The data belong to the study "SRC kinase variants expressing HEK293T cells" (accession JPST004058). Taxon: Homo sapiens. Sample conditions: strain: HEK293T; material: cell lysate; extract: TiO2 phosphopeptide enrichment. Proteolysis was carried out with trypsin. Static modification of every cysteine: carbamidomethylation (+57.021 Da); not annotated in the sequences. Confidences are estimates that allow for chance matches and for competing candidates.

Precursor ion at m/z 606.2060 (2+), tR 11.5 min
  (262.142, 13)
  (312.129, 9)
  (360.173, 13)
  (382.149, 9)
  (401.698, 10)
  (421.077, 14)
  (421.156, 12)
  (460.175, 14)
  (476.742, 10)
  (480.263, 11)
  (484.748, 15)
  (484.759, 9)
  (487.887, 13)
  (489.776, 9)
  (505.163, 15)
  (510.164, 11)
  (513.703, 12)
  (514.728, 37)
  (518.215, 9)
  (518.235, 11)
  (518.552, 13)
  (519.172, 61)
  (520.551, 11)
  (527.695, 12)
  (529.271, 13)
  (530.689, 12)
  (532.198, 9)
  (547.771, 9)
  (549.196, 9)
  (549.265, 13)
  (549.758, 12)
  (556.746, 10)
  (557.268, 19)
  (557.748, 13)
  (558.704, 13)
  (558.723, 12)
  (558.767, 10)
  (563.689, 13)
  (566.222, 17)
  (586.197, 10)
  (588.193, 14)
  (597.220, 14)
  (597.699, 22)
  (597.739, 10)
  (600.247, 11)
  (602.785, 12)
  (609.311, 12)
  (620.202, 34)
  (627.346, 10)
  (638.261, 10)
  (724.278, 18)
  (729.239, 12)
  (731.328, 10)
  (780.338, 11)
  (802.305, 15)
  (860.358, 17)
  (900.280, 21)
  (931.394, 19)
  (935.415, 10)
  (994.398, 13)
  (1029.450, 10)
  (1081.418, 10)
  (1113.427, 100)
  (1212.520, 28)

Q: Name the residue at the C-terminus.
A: Lysine, written K.

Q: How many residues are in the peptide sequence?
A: Number of residues: 9.

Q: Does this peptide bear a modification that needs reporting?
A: Yes, namely phosphorylation on S4 and phosphorylation on Y7.

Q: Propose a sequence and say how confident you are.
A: SSHS[Phospho]LDY[Phospho]DK 0.99

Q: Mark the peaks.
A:
262.142	y2
505.163	y3
620.202	y4
900.280	y6
519.172	y7^2
312.129	b3
802.305	y6-H3PO4
510.164	y7-H2O^2
513.703	y8-H3PO4^2
597.699	prec-NH3^2

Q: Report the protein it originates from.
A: Protein TASOR (TASOR, Q9UK61), residues 670 to 678.

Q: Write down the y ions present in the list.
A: y2, y3, y4, y6 and y7.